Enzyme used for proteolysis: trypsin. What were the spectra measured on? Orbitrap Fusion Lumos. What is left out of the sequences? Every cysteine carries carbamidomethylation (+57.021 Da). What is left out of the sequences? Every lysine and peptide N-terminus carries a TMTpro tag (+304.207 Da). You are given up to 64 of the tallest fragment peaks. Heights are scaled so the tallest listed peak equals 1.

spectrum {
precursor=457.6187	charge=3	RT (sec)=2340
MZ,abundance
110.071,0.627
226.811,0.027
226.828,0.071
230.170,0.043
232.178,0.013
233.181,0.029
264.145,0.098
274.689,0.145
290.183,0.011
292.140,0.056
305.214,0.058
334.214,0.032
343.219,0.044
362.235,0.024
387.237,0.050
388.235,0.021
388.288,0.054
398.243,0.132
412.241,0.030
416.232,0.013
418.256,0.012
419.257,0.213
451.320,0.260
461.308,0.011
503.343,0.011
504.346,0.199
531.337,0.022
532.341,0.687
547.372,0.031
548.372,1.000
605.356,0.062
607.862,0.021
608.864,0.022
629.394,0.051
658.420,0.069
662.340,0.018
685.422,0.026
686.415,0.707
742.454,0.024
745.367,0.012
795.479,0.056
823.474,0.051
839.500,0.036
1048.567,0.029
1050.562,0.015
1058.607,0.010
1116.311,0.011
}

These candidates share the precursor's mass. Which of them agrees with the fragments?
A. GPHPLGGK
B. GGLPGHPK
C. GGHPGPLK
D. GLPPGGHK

GGLPGHPK (B). Totals of matched b and y ions: 2 for A, 13 for B, 3 for C and 2 for D.

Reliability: confident, 99%
Peak identities: 548.37 y2 | 686.42 b5 | 532.34 b3 | 110.07 imm(H) | 451.32 y1 | 419.26 b2 | 504.35 a3 | 274.69 y2++ | 658.42 a5 | 305.21 cleaved tag | 795.48 a6 | 292.14 int(PGH) | 823.47 b6 | 629.39 b4 | 343.22 y3++ | 839.50 y5 | 412.24 b6++ | 362.24 b1 | 742.45 y4